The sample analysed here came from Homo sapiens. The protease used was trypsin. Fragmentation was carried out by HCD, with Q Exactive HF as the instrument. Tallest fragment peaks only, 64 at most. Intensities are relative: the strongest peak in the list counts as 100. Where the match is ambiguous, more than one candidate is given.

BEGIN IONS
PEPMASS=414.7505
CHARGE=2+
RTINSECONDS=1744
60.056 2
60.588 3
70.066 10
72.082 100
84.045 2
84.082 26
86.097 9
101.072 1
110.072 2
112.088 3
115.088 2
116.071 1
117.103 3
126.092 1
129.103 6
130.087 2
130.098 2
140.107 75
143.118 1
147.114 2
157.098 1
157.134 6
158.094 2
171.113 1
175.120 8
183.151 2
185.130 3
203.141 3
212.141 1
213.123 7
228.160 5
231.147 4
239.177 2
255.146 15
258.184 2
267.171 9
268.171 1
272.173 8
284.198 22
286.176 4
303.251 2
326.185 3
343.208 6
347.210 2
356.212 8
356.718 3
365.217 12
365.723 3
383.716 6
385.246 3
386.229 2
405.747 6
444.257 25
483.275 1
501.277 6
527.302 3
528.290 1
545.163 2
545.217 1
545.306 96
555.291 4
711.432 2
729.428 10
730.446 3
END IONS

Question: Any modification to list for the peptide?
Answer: Yes, this peptide has propionylation on K2.

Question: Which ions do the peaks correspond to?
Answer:
y1+: 175.120
y2+: 272.173
y3+: 343.208
y4+: 444.257
y5+: 545.306
y6+: 729.428
y6++: 365.217
b2+: 284.198
b3+: 385.246
y1-NH3+: 158.094
y2-NH3+: 255.146
y3-NH3+: 326.185
y6-H2O++: 356.212
b2-NH3+: 267.171
p-H2O++: 405.747
int. K(+56.03)T-CO: 258.184
int. K(+56.03)T: 286.176
Imm-P: 70.066
Imm-V: 72.082
Imm-R-NH3: 112.088

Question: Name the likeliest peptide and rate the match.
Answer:
1) VK(+56.03)TTAPR - fairly high

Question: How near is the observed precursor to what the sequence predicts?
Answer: The m/z should be 414.7505 in theory, so the error is -0.1 ppm.